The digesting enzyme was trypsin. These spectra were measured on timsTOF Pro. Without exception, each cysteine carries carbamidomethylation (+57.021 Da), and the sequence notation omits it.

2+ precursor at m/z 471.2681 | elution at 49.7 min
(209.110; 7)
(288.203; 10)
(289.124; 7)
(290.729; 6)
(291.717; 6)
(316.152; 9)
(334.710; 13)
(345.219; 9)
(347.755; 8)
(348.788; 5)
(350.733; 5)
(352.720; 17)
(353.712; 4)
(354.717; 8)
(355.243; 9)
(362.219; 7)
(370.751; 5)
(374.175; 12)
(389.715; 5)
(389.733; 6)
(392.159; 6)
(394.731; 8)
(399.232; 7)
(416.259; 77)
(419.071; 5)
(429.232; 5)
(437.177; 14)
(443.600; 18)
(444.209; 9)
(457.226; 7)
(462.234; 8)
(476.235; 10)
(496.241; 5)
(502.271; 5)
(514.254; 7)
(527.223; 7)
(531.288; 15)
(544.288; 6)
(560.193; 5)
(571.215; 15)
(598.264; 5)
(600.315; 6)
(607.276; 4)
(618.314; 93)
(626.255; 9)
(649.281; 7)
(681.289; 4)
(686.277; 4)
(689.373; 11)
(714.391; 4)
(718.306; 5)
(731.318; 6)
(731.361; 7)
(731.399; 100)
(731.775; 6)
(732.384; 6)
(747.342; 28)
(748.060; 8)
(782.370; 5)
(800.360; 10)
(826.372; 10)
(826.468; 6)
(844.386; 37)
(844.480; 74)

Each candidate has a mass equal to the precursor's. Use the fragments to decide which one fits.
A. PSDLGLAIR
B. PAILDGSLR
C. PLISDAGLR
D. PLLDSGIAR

Candidate C, PLISDAGLR.

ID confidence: secure
Fragment matches:
| m/z | ion |
|---|---|
| 731.399 | y7 |
| 618.314 | y6 |
| 416.259 | y4 |
| 844.480 | y8 |
| 531.288 | y5 |
| 288.203 | y2 |
| 345.219 | y3 |
| 399.232 | y4-NH3 |
| 514.254 | y5-NH3 |
| 600.315 | y6-H2O |
| 826.468 | y8-H2O |
| 429.232 | internal LISD |